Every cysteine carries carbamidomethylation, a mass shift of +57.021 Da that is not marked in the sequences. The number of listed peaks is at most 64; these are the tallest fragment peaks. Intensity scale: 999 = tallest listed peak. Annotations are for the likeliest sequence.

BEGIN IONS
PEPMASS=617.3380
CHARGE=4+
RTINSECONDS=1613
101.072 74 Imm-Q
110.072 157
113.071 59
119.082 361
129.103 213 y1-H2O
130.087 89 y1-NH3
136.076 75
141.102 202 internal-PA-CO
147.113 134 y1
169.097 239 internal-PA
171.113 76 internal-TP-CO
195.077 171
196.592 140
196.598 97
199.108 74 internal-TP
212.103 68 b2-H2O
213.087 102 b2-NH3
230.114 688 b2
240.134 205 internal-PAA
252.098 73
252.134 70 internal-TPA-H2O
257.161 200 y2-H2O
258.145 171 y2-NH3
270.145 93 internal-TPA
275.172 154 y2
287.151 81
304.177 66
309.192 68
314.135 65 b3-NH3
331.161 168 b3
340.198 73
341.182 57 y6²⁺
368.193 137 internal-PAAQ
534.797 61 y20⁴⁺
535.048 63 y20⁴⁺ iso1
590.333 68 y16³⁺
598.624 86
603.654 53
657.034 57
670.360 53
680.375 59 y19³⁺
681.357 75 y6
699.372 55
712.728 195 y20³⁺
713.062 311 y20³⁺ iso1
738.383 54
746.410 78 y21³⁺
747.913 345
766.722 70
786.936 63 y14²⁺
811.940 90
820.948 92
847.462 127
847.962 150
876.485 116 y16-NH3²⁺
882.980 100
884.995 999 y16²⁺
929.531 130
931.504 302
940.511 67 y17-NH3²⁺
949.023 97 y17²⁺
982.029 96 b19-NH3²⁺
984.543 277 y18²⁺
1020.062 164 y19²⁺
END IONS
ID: TQTPAAQPVPRPVSQARPPPN(deam)QK (fairly confident, 85%)
Chemical formula: C107H176N34O33 | Precursor error: +3.6 ppm | Backbone bonds with an ion: 10 of 22 | Protein's organism: Homo sapiens | Measured neutral mass: 2465.323 Da | Residues the ladder does not order: T1-Q2, P8-V9, P10-R17, P18-N21

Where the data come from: Sample from Homo sapiens. Recorded for this sample: strain: HEK293; material: cells; fraction: 04. Protease: trypsin. The spectra were recorded with HCD fragmentation.